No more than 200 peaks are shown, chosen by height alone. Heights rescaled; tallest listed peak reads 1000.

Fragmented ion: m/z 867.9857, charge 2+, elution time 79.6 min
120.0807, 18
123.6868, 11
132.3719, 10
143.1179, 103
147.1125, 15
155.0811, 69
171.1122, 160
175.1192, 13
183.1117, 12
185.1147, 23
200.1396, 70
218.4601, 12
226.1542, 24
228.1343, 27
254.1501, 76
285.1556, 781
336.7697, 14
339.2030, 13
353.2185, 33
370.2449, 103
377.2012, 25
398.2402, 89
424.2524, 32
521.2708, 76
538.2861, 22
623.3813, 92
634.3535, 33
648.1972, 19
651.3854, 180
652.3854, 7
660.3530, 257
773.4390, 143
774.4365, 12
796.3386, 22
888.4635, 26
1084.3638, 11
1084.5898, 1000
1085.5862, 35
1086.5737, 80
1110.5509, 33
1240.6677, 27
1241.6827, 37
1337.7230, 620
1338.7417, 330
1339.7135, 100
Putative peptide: GINLPGVPVDLPSVTEK
Certainty: near certain, 99%
Error: +0.3 ppm | Bond coverage: 10 of 16 | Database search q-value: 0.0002 | Neutral mass: 1733.957 Da
Fragment assignments: [(143.1179, "a_2"), (147.1125, "y_1"), (155.0811, "internal PG"), (171.1122, "b_2"), (200.1396, "internal IN-CO"), (228.1343, "internal IN"), (254.1501, "internal PGV"), (285.1556, "b_3"), (353.2185, "internal GVPV"), (370.2449, "a_4"), (377.2012, "y_3"), (398.2402, "b_4"), (623.3813, "a_7"), (634.3535, "b_7-NH3"), (651.3854, "b_7"), (652.3854, "b_7 iso1"), (660.3530, "y_6"), (773.4390, "y_7"), (774.4365, "y_7 iso1"), (888.4635, "y_8"), (1084.5898, "y_10"), (1085.5862, "y_10 iso1"), (1240.6677, "y_12"), (1241.6827, "b_13-H2O"), (1337.7230, "y_13")]

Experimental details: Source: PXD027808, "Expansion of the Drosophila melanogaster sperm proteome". The sample was prepared from Drosophila melanogaster. Proteomic analysis of sperm isolated from seminal vesicles of Drosophila melanogaster males to expand the sperm proteome. Sperm came from 7-day-old virgin and mated males, about 300 males pooled per replicate, with two biological replicates per condition planned. The sample: strain: w1118; material: sperm from seminal vesicles; time: 7 days old; medium: cornmeal medium. Proteolysis: trypsin. Mass spectrometer used: Q Exactive.